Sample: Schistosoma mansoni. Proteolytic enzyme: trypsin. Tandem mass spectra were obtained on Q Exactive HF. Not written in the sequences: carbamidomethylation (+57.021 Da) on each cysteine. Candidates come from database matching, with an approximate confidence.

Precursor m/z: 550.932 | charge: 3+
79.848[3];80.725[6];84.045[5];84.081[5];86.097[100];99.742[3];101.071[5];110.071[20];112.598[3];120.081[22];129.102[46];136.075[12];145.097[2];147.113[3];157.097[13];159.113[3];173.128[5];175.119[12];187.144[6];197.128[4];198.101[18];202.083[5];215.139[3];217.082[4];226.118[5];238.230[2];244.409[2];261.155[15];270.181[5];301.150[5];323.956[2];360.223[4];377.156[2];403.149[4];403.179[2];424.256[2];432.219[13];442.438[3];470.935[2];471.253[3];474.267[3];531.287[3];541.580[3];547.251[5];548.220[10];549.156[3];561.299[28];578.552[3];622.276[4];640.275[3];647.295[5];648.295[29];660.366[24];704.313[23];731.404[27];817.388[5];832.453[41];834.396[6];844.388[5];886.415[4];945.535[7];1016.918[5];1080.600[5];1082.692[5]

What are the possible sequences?
[Gln->pyro-Glu]-QAGHGNVGISVTDEAGR (confidence 99%)

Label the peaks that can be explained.
175.119	y1
432.219	y4
547.251	y5
648.295	y6
834.396	y8
377.156	b4
548.220	b6
647.295	b7
704.313	b8
817.388	b9
886.415	b10-H2O
84.045	a1
403.179	int(SVTD)
86.097	L/I immonium
101.071	Q immonium
110.071	H immonium
Probable second peptide in the scan: GVLTAVSNVNK, charge 2, m/z 551.32; its peaks: y1 147.113, b2 157.097, y2 261.155, b3 270.181, y3 360.223, y4 474.267, y5 561.299, y6 660.366, y7 731.404, y8 832.453, y9 945.535